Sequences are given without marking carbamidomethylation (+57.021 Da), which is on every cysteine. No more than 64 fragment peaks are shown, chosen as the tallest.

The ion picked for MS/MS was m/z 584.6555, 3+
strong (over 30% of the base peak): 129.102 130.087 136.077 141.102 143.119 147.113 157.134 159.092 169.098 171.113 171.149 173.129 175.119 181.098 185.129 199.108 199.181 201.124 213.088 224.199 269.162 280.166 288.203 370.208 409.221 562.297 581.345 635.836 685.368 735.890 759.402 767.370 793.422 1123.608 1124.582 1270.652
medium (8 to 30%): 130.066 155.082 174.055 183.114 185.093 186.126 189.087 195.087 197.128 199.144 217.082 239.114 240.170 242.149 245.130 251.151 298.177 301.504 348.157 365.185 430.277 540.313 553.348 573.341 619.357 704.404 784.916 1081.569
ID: IAPTVFSLRPGFTW[Dioxidation]K (90%)
Modified residues: dioxidation on W14
Molecular formula: C84H126N20O21
Theoretical neutral mass: 1750.9406 Da
Error: +2.3 ppm
Share of listed intensity explained: 33%
Bond coverage: 8 of 14
Measured neutral mass: 1750.945 Da
Residues the ladder does not order: I1-A2, S7-R9, P10-T13
What each peak is:
- y1-18, 129.102
- y1-17, 130.087
- y1, 147.113
- a2, 157.134
- immonium W, 159.092
- b2, 185.129
- int. PTV-18, 280.166
- int. PTV, 298.177
- y2-17, 348.157
- y2, 365.185
- y9(2+), 562.297
- y10(2+), 635.836
- y11(2+), 685.368
- y12(2+), 735.890
- y6, 767.370
- y9, 1123.608
- y10, 1270.652

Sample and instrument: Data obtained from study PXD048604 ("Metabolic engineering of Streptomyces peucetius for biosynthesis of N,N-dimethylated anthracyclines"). The sample was obtained from Streptomyces peucetius subsp. caesius. Digested with trypsin. Spectra were acquired by HCD fragmentation; the instrument was Q Exactive HF.